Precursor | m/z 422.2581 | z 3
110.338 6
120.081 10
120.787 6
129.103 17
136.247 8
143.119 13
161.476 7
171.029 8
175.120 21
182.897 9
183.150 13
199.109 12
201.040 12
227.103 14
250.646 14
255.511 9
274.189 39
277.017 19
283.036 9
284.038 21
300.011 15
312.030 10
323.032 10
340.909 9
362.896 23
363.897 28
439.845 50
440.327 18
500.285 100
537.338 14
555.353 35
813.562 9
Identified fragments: 175.12 [y1], 274.19 [y2], 500.29 [y4], 250.65 [y4²⁺], 440.33 [b4], 555.35 [b5], 537.34 [b5-H2O], 199.11 [int PE-CO], 227.10 [int PE]
First choice: KVLVDPIPEVR, probability 98%
Elemental formula: C58H101N15O16; Mass error: -2.1 ppm; Matched intensity: 45%; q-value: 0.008; Residues whose order the peaks leave open: K1-V4, P6-I7, P8-E9

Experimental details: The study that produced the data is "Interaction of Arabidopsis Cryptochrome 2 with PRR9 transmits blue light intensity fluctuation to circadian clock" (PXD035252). This one is from Arabidopsis thaliana. The study asks how blue light intensity reaches the Arabidopsis circadian clock, showing that CRY2 binds the clock protein PRR9 and limits its phosphorylation. Immunoprecipitation-mass spectrometry of PRR9-GFP from blue-light-exposed transgenic seedlings, in biological replicates, was used to map in vivo PRR9 phosphorylation sites. Proteins were digested with trypsin. Instrument used: Orbitrap Fusion Lumos. Fragmentation used: HCD.